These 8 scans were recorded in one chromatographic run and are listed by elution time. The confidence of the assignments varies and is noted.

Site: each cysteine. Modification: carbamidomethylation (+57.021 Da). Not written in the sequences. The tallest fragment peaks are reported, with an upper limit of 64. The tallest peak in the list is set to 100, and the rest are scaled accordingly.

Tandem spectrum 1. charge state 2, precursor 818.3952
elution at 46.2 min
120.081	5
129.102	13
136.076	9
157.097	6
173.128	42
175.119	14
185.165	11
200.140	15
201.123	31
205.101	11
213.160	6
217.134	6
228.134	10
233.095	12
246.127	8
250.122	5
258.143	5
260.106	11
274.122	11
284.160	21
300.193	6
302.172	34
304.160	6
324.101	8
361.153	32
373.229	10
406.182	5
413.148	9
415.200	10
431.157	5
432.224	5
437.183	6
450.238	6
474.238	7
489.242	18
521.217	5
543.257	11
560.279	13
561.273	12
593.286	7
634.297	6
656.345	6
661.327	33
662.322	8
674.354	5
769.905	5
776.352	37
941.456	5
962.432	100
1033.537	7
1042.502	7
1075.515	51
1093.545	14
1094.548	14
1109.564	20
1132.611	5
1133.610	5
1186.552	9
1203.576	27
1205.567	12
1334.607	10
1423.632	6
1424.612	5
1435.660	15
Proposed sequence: TVTMQIWDTAGQER
Match confidence: 99%
Next best: none in contention
Formula: C69H110N20O24S
Mass error: +2.2 ppm
Matched intensity: 67%
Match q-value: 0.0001
Peaks accounted for:
a2 173.128
y1 175.119
b2 201.123
internal TM-CO 205.101
internal TM 233.095
internal MQ 260.106
b3-H2O 284.160
b3 302.172
y2 304.160
internal TMQ 361.153
b4-H2O 415.200
y3 432.224
internal TMQI 474.238
y4 489.242
b5-H2O 543.257
y5 560.279
b5 561.273
y10-H2O²⁺ 593.286
b6-H2O 656.345
y6 661.327
b6 674.354
y7 776.352
y8 962.432
y9 1075.515
b11-H2O 1186.552
y10 1203.576
y11 1334.607
y12 1435.660

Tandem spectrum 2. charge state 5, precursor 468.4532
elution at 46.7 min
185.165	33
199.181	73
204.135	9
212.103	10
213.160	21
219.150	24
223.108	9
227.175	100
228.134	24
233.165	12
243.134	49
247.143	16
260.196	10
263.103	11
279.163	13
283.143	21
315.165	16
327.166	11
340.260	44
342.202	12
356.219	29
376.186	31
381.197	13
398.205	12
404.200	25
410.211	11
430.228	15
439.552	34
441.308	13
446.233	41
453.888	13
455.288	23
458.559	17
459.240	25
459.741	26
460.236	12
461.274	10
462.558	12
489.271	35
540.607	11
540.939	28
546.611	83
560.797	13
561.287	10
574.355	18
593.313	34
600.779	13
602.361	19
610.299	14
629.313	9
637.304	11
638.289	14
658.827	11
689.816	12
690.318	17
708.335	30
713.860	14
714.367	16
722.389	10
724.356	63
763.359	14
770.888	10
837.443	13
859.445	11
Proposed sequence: IILDFVPNHTSNKHEWFIK
Match confidence: 99%
Next best: none in contention
Formula: C111H164N28O28
Mass error: +1.1 ppm
Matched intensity: 36%
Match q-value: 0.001
Peaks accounted for:
a2 199.181
y3²⁺ 204.135
b2 227.175
y2 260.196
b3 340.260
internal ILD 342.202
internal LDF 376.186
y6²⁺ 430.228
b4 455.288
internal ILDF 489.271
y13³⁺ 546.611
b5 602.361
y11²⁺ 713.860
y11²⁺+i 714.367
y5 722.389
y12²⁺ 770.888
y6 859.445

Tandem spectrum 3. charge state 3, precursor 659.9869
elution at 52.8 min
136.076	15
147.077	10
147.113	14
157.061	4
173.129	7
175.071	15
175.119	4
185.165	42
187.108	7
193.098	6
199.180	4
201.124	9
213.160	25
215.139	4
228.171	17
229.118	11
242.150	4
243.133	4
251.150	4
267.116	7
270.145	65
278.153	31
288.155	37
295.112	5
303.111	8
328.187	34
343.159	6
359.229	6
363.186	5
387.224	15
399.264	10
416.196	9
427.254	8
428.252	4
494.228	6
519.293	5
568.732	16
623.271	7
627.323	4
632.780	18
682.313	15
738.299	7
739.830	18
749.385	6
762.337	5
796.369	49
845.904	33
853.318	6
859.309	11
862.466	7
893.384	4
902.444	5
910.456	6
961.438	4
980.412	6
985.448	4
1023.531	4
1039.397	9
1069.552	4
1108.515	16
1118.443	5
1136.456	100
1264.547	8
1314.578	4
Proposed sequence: SSIVLDVKPWDDETDMK
Match confidence: 99%
Next best: none in contention
Formula: C86H136N20O31S
Mass error: -0.6 ppm
Matched intensity: 77%
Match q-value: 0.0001
Peaks accounted for:
a2 147.077
y1 147.113
b2-H2O 157.061
internal SI-CO 173.129
b2 175.071
internal IV-CO 185.165
internal SI 201.124
internal IV 213.160
internal VK 228.171
internal LD 229.118
b3-H2O 270.145
y2 278.153
b3 288.155
internal VLD 328.187
a4 359.229
b4 387.224
internal VLDV 427.254
y4 494.228
y9²⁺ 568.732
y5 623.271
y10²⁺ 632.780
y11²⁺ 682.313
y6 738.299
y12²⁺ 739.830
y13²⁺ 796.369
y14²⁺ 845.904
y7 853.318
y15²⁺ 902.444
y8 1039.397
y9-H2O 1118.443
y9 1136.456
y10 1264.547

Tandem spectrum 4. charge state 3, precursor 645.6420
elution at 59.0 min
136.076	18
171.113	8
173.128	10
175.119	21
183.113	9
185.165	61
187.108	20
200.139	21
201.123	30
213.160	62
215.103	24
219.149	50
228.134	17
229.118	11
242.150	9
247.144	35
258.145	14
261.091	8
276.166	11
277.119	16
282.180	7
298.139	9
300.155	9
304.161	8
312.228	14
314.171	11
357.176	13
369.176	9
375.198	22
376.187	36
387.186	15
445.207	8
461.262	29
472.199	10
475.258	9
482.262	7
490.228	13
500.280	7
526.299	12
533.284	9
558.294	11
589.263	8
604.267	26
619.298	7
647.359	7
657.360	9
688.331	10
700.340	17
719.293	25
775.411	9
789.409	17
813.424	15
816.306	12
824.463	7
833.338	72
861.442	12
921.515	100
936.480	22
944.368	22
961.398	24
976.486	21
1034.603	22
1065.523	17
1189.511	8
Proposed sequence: VFEVSLADLQNDNDAER
Match confidence: 99%
Next best: none in contention
Formula: C81H127N23O32
Mass error: +1.3 ppm
Matched intensity: 37%
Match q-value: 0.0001
Peaks accounted for:
y1 175.119
a2 219.149
b2 247.144
internal LAD 300.155
y2 304.161
internal DLQ 357.176
y3 375.198
b3 376.187
internal SLAD 387.186
y8-H2O²⁺ 472.199
b4 475.258
y4 490.228
y5 604.267
b6-H2O 657.360
y6 719.293
y7-NH3 816.306
y7 833.338
b8 861.442
y8-NH3 944.368
y8 961.398
y10 1189.511
Likely also present: VLVAMESGIIPANLHLEK/3 at m/z 645.36, with b2 213.160, b3 312.228, y4 526.299, y7 824.463, y8 921.515, y9 1034.603

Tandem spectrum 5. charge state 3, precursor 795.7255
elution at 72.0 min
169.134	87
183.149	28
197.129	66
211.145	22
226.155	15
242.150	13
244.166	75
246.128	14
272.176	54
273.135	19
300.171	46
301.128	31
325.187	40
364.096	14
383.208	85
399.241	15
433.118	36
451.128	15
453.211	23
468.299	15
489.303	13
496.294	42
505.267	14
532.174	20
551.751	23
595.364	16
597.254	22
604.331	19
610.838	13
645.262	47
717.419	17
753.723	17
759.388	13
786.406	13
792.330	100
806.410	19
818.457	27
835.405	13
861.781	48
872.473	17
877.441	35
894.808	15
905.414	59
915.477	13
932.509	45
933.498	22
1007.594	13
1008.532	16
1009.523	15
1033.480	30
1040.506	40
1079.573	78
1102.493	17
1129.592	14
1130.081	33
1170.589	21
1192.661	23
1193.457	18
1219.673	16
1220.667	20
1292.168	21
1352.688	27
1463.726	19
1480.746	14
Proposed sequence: HYTENFIQCIFNTLDDKVK
Match confidence: 99%
Next best: none in contention
Formula: C107H161N27O33S
Mass error: +3.2 ppm
Matched intensity: 34%
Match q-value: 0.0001
Peaks accounted for:
a2 273.135
b2 301.128
b7²⁺ 453.211
y4 489.303
b9²⁺ 597.254
y5 604.331
b5 645.262
y6 717.419
b6 792.330
y7 818.457
b7 905.414
y8-NH3 915.477
y8 932.509
b8 1033.480
y9 1079.573
y10 1192.661
y11 1352.688
y12-NH3 1463.726
y12 1480.746

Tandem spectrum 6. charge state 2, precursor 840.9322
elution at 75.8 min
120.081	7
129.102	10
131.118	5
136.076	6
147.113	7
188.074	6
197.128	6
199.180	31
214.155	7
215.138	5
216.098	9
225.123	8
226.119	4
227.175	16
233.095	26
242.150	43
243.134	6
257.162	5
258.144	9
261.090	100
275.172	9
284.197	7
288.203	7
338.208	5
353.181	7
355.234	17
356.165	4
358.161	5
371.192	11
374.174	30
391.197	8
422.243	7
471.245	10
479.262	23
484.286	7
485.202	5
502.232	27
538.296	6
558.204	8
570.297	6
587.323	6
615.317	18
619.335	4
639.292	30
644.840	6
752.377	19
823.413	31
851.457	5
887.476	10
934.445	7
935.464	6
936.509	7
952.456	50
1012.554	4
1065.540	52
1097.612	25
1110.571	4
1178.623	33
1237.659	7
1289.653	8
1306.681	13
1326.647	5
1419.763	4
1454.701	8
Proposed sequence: MEIQLIEALCGFQK picked at isotope +1
Match confidence: 90%
Next best: none in contention
Formula: C74H122N18O22S2
Matched intensity: 79%
Peaks accounted for:
immonium F 120.081
y1-H2O 129.102
y1 147.113
internal LI-CO 199.180
internal IQ-CO 214.155
internal EI-CO 215.138
internal EI-H2O 225.123
internal LI 227.175
a2 233.095
internal IQ 242.150
internal EI 243.134
y2-H2O 257.162
y2-NH3 258.144
b2 261.090
y2 275.172
internal EIQ-H2O 353.181
internal IQL 355.234
b3-H2O 356.165
internal EIQ 371.192
b3 374.174
y3 422.243
y4 479.262
b4-NH3 485.202
b4 502.232
a5 587.323
b5 615.317
y5 639.292
y11-H2O²⁺ 644.840
y6 752.377
y7 823.413
y8-H2O 934.445
y8 952.456
y9 1065.540
y10 1178.623
y11-NH3 1289.653
y11 1306.681
y12 1419.763

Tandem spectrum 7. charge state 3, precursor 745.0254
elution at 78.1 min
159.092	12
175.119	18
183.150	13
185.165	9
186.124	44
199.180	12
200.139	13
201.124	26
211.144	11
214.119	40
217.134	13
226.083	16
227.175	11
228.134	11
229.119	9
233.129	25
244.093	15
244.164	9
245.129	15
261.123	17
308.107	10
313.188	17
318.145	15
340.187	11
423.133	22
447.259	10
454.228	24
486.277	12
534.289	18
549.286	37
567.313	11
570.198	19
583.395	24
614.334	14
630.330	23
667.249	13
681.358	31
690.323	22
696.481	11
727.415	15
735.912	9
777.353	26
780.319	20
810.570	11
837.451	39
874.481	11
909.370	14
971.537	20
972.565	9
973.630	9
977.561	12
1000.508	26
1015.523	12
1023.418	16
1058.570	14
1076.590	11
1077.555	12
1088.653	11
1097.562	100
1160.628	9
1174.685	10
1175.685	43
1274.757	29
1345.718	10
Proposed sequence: FCDFPIENLPYGVFSTAQK
Match confidence: 99%
Next best: none in contention
Formula: C104H149N23O30S
Mass error: -0.8 ppm
Matched intensity: 35%
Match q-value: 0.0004
Peaks accounted for:
b2 308.107
internal PYG 318.145
internal PIE 340.187
b3 423.133
y4 447.259
internal PIEN 454.228
y5 534.289
y10²⁺ 549.286
internal PIENL 567.313
b4 570.198
b5 667.249
y6 681.358
y8 837.451
b7 909.370
y9 1000.508
b8 1023.418
y10 1097.562

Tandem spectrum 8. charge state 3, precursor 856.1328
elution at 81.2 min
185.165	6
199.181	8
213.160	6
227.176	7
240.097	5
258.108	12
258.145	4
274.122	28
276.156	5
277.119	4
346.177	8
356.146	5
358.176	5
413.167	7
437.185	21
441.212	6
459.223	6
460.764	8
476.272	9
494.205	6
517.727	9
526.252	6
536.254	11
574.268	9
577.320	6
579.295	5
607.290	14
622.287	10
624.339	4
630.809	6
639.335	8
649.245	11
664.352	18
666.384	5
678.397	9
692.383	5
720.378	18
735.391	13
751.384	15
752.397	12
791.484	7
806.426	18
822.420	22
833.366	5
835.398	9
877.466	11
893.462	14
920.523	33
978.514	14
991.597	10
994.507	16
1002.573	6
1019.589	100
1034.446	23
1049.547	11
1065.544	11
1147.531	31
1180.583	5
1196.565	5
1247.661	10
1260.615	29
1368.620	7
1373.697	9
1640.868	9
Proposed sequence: KGPAPLNLEVPPYTYPEEGLLIVG
Match confidence: 60%
Next best: none in contention
Peaks accounted for:
internal PEE 356.146
internal PPY 358.176
internal PEEG 413.167
internal PPYT 459.223
b9²⁺ 460.764
internal PEEGL 526.252
internal PPYTY 622.287
internal PEEGLL 639.335
internal PLNLEV 666.384
b7 678.397
b8 791.484
b9 920.523
a10 991.597
b10-NH3 1002.573
b10 1019.589
b15 1640.868

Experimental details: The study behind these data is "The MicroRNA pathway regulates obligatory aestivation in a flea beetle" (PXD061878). Biological source: Psylliodes chrysocephalus. Sample conditions: material: whole body, adult females (pool of 4). Protease used: trypsin. These are HCD spectra acquired on Q Exactive.